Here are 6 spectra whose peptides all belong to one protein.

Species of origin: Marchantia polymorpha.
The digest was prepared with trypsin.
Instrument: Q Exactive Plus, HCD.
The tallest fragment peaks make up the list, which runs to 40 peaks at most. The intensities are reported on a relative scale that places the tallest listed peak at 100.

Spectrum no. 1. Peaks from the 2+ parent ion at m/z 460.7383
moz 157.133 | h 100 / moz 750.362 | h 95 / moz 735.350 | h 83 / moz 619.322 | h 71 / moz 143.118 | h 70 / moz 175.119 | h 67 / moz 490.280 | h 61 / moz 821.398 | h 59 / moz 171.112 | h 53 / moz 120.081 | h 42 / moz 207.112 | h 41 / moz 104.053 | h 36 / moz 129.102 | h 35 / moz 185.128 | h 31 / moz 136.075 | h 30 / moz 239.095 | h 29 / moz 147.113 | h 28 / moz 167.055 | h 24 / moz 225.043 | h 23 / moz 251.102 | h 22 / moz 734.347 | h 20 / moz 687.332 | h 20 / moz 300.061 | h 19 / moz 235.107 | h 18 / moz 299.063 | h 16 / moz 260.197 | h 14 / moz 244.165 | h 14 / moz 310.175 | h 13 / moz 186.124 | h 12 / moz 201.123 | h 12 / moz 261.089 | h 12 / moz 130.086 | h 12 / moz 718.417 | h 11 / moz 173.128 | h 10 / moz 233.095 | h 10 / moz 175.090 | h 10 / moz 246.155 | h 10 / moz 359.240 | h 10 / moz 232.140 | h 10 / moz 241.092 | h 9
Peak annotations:
175.12,y1 +R
490.28,y4 +AMI
619.32,y5 +E
750.36,y6 +M
821.40,y7 +A
171.11,b2 +VA
143.12,a2
233.10,internal-ME-CO
261.09,internal-ME
104.05,imm M
Best hit: VAMEAMIR (99%)

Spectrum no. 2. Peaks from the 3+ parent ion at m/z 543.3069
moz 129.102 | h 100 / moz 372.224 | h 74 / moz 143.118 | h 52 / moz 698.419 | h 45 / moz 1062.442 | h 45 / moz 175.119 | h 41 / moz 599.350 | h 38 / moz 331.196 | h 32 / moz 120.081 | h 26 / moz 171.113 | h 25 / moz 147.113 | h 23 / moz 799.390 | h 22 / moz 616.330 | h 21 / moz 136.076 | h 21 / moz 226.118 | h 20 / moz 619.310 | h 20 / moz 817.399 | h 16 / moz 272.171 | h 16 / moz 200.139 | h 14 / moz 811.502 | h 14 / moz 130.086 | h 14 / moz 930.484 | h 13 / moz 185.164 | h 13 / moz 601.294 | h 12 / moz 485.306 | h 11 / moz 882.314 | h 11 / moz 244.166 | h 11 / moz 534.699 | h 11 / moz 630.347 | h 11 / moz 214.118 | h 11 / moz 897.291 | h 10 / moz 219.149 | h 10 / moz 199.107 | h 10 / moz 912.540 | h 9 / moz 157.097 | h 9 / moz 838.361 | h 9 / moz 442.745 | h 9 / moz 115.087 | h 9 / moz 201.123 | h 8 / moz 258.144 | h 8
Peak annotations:
147.11,y1 +K
372.22,y3 +PQ
485.31,y4 +L
599.35,y5 +N
698.42,y6 +V
811.50,y7 +L
912.54,y8 +T
200.14,b2 +AK
619.31,b7
817.40,b9 +PT
930.48,b10 +L
129.10,y1-H2O
130.09,y1-NH3
258.14,y2-NH3
120.08,b3-H2O²⁺
214.12,b5-H2O²⁺
601.29,b7-H2O
799.39,b9-H2O
171.11,internal-PT-CO
199.11,internal-PT
226.12,internal-PQ
Best hit: AKGSTSSPTLVNLPQK (99%)

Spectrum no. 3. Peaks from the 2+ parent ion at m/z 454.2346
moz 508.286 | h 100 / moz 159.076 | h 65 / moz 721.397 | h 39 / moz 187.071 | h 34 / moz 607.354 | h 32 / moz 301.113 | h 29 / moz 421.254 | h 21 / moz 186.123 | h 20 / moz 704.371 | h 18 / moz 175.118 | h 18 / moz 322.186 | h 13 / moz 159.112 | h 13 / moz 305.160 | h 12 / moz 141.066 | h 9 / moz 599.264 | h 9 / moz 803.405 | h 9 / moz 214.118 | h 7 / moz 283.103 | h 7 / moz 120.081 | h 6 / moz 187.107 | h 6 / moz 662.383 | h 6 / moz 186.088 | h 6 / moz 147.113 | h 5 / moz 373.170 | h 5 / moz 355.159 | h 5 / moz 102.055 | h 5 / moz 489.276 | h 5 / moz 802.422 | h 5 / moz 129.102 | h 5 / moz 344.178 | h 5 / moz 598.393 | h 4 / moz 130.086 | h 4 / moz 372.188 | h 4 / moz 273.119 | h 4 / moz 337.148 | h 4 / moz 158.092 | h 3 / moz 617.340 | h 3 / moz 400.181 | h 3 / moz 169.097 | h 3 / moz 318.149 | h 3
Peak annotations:
175.12,y1 +R
322.19,y2 +F
421.25,y3 +V
508.29,y4 +S
607.35,y5 +V
721.40,y6 +N
187.07,b2 +DA
301.11,b3 +N
400.18,b4 +V
158.09,y1-NH3
305.16,y2-NH3
704.37,y6-NH3
283.10,b3-H2O
159.08,a2
273.12,a3
372.19,a4
159.11,internal-VS-CO
169.10,internal-VS-H2O
186.09,internal-AN
186.12,internal-NV-CO
187.11,internal-VS
214.12,internal-NV
120.08,imm F
Best hit: DANVSVFR (99%)

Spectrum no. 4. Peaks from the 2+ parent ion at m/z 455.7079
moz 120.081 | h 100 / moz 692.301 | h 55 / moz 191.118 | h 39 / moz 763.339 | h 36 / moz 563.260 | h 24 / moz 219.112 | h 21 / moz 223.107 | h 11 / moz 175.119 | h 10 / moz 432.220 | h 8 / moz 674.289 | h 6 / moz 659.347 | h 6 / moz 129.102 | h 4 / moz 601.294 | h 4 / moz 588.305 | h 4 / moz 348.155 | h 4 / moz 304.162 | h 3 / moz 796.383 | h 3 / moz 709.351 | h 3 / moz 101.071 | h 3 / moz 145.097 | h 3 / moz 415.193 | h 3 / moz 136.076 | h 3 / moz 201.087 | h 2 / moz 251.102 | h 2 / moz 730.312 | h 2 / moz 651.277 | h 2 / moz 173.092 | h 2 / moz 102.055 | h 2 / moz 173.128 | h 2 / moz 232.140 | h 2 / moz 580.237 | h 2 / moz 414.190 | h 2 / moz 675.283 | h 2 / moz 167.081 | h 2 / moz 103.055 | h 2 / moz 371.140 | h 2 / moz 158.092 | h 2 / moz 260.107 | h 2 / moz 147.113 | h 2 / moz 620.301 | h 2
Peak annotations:
175.12,y1 +R
304.16,y2 +E
432.22,y3 +Q
563.26,y4 +M
692.30,y5 +E
763.34,y6 +A
219.11,b2 +FA
348.16,b3 +E
158.09,y1-NH3
415.19,y3-NH3
674.29,y5-H2O
191.12,a2
173.09,internal-AE-CO
201.09,internal-AE
260.11,internal-MQ
101.07,imm Q
102.06,imm E
120.08,imm F
Best hit: FAEMQER (99%)

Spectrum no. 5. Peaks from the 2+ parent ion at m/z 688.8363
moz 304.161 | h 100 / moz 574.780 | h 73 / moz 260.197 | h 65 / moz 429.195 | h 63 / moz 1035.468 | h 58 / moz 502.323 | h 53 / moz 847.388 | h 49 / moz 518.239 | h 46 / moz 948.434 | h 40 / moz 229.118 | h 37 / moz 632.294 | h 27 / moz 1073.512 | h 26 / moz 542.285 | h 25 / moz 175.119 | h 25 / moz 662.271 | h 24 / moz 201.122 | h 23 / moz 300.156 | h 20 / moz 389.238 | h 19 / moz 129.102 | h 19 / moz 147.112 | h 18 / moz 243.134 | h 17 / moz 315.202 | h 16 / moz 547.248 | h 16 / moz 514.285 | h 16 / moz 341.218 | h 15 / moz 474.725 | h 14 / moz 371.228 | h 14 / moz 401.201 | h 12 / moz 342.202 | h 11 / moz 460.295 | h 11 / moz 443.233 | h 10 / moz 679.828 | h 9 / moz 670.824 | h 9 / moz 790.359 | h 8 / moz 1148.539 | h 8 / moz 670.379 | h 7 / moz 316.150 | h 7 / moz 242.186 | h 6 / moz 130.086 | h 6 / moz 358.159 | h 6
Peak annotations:
175.12,y1 +R
304.16,y2 +E
547.25,y4 +QD
662.27,y5 +D
790.36,y6 +K
847.39,y7 +G
948.43,y8 +T
474.73,y8²⁺
1035.47,y9 +S
518.24,y9²⁺
1148.54,y10 +I
574.78,y10²⁺
632.29,y11²⁺ +D
229.12,b2 +LD
342.20,b3 +I
1073.51,b10
201.12,a2
679.83,prec-H2O²⁺
316.15,internal-DIS
Best hit: LDISTGKDQDER (99%)

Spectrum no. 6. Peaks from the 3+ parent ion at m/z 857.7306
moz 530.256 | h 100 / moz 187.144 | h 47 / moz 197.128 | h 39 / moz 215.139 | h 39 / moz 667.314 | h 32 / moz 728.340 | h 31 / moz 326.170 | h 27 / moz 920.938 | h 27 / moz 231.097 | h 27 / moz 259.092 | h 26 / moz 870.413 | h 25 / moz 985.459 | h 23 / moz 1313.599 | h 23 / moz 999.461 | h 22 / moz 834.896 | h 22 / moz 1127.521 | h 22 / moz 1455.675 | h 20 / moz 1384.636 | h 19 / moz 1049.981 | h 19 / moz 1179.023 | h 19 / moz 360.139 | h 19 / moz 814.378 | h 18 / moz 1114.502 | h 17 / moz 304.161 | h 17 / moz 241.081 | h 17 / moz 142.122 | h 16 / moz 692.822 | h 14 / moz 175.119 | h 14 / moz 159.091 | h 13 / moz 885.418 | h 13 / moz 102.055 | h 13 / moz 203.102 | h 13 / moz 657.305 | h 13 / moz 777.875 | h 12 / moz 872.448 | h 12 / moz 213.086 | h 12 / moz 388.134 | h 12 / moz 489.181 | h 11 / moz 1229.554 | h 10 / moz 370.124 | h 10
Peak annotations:
175.12,y1 +R
304.16,y2 +E
530.26,y4 +PE
667.31,y5 +H
814.38,y6 +F
885.42,y7 +A
999.46,y8 +N
1127.52,y9 +Q
1313.60,y10 +W
657.31,y10²⁺
1384.64,y11 +A
692.82,y11²⁺
1455.68,y12 +A
728.34,y12²⁺
777.88,y13²⁺ +V
834.90,y14²⁺ +N
870.41,y15²⁺ +A
920.94,y16²⁺ +T
985.46,y17²⁺ +E
1049.98,y18²⁺ +E
1114.50,y19²⁺ +E
1179.02,y20²⁺ +E
1229.55,y21²⁺ +T
215.14,b2 +IT
197.13,b2-H2O
326.17,b3-H2O
187.14,a2
203.10,internal-TE-CO
213.09,internal-TE-H2O
231.10,internal-TE
241.08,internal-EE-H2O
259.09,internal-EE
360.14,internal-TEE
370.12,internal-EEE-H2O
388.13,internal-EEE
489.18,internal-TEEE
102.06,imm E
159.09,imm W
Best hit: ITEEEETANVAAWQNAFHPEER (99%)

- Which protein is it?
  Uncharacterized protein (AXG93_4888s1070, A0A176VH96).

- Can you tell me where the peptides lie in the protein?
  LDISTGKDQDER (205-216), AKGSTSSPTLVNLPQK (250-265), VAMEAMIR (272-279), ITEEEETANVAAWQNAFHPEER (284-305), DANVSVFR (321-328), FAEMQER (782-788).

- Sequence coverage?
  73 of 793 amino acid residues (9%).